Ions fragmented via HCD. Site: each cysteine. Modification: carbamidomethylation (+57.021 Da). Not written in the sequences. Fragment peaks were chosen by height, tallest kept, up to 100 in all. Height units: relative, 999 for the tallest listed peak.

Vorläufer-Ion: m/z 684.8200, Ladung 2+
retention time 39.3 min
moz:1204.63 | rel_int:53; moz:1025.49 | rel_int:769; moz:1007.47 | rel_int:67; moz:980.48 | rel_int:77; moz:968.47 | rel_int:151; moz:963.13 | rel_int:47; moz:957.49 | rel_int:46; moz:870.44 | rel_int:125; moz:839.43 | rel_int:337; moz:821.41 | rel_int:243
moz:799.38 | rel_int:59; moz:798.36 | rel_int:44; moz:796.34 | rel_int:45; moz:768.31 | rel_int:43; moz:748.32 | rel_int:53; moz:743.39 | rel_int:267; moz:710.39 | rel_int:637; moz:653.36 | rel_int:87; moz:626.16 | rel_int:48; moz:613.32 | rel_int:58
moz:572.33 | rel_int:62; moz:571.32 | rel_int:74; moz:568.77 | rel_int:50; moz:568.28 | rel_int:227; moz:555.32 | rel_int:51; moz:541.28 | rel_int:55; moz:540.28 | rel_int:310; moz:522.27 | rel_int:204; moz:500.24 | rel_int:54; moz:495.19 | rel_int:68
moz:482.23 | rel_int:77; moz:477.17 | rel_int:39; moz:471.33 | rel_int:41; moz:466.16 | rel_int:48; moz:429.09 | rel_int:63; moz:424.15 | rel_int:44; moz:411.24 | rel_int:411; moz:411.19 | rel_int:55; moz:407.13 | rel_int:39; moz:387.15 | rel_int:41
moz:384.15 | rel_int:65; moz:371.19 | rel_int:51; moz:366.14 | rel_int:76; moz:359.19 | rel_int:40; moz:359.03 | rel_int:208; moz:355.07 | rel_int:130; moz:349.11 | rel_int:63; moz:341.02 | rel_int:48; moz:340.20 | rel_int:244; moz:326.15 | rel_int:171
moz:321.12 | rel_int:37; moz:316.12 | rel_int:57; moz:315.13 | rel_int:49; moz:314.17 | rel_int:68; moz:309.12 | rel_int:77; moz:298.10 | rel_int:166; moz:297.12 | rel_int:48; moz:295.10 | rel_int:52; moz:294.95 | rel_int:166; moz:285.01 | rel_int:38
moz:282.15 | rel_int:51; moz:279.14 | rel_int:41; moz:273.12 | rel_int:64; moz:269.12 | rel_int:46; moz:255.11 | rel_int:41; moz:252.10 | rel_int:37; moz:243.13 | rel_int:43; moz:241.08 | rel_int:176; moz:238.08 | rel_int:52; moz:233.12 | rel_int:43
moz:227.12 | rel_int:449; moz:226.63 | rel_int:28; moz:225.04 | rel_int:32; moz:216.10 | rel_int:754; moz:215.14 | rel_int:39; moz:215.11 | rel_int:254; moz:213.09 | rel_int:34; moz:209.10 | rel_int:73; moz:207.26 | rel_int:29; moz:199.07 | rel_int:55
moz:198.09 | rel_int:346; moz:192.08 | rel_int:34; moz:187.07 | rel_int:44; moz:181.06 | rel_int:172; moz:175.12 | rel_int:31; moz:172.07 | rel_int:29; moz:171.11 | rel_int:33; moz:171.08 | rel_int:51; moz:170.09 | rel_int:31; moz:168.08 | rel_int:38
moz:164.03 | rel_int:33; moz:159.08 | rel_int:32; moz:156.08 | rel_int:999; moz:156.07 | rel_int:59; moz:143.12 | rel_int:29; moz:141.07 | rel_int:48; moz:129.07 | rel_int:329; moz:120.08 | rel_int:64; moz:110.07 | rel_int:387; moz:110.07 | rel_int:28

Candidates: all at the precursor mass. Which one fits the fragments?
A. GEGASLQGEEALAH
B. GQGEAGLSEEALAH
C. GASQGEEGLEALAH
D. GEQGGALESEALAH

C, peptide GASQGEEGLEALAH.

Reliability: high
Peak annotations: {"156.08": "y1", "227.12": "y2", "340.20": "y3", "411.24": "y4", "540.28": "y5", "653.36": "y6", "710.39": "y7", "839.43": "y8", "968.47": "y9", "1025.49": "y10", "129.07": "b2", "216.10": "b3", "209.10": "y2-18", "522.27": "y5-18", "821.41": "y8-18", "1007.47": "y10-18", "568.28": "y11-18^2", "568.77": "y11-17^2", "198.09": "b3-18", "326.15": "b4-18", "384.15": "b5-17", "141.07": "int(AS-18)", "143.12": "int(GL-28)", "159.08": "int(AS)", "171.11": "int(GL)", "187.07": "int(GE)", "243.13": "int(LE)", "255.11": "int(SQG-18)", "273.12": "int(SQG)", "297.12": "int(QGE-18)", "298.10": "int(GEE-18)", "314.17": "int(LEA)", "315.13": "int(QGE)", "316.12": "int(GEE)", "371.19": "int(GLEA)", "110.07": "imm H"}